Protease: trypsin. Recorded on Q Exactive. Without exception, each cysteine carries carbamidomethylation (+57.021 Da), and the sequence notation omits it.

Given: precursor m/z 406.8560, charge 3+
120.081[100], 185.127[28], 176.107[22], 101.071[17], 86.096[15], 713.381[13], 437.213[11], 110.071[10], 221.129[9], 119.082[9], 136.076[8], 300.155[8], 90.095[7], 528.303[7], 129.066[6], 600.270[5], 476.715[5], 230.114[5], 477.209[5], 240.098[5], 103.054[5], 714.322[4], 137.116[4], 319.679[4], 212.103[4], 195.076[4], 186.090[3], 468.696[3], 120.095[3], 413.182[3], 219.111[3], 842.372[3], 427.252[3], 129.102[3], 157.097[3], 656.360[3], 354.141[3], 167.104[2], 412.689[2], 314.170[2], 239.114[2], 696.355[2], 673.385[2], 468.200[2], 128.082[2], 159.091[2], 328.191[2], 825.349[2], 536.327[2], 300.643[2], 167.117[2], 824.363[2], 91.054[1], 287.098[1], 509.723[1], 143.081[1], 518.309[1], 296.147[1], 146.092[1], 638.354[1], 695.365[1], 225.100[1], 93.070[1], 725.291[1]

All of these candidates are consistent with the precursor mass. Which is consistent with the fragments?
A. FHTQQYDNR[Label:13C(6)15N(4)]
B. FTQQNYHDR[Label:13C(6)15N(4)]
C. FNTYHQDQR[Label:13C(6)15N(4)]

Choice B, FTQQNYHDR[Label:13C(6)15N(4)]. Matched b and y ions: 1 for A, 8 for B and 2 for C.

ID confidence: 99%
Peak identities: 101.071 -> Imm-Q; 110.071 -> Imm-H; 120.081 -> Imm-F; 136.076 -> Imm-Y; 167.117 -> y1-H2O; 185.127 -> y1; 212.103 -> internal-TQ-H2O; 219.111 -> y3++; 221.129 -> a2; 230.114 -> internal-TQ; 300.155 -> y2; 300.643 -> y4++; 412.689 -> y6-H2O++; 413.182 -> y6-NH3++; 437.213 -> y3; 476.715 -> y7-H2O++; 477.209 -> y7-NH3++; 600.270 -> y4; 714.322 -> y5; 824.363 -> y6-H2O; 825.349 -> y6-NH3; 842.372 -> y6